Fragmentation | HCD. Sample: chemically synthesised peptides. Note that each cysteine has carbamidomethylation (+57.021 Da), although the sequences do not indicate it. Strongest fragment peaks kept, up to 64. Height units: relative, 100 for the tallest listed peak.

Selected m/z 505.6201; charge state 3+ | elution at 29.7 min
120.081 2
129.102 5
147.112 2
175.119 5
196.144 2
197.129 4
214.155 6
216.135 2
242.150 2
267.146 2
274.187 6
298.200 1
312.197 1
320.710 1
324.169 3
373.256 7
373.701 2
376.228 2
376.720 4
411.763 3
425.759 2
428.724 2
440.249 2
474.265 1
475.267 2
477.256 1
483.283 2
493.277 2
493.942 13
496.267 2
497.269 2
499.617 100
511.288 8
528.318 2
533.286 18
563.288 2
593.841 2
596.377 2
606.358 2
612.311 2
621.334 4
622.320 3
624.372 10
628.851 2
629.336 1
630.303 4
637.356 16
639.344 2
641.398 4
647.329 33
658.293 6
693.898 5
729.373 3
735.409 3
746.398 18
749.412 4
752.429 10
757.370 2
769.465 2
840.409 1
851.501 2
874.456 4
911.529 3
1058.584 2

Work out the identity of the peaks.
| m/z | ion |
|---|---|
| 175.119 | y1 |
| 274.187 | y2 |
| 373.256 | y3 |
| 533.286 | y4 |
| 267.146 | y4^2 |
| 647.329 | y5 |
| 324.169 | y5^2 |
| 746.398 | y6 |
| 373.701 | y6^2 |
| 874.456 | y7 |
| 1058.584 | y9 |
| 593.841 | y10^2 |
| 637.356 | y11^2 |
| 693.898 | y12^2 |
| 242.150 | b2 |
| 528.318 | b5 |
| 641.398 | b6 |
| 621.334 | b11^2 |
| 630.303 | y5-NH3 |
| 729.373 | y6-NH3 |
| 440.249 | b4-NH3 |
| 511.288 | b5-NH3 |
| 624.372 | b6-NH3 |
| 312.197 | b6-H2O^2 |
| 752.429 | b7-NH3 |
| 376.228 | b7-H2O^2 |
| 376.720 | b7-NH3^2 |
| 851.501 | b8-NH3 |
| 425.759 | b8-H2O^2 |
| 563.288 | b10-NH3^2 |
| 214.155 | a2 |
| 499.617 | parent-H2O^3 |
| 216.135 | internal SK |

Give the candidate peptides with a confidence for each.
  QLSKALQVNCVVR	high

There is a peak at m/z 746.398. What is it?
m/z 746.398 is labelled y6, which refers to the last 6 residues (VNCVVR), charge 1+.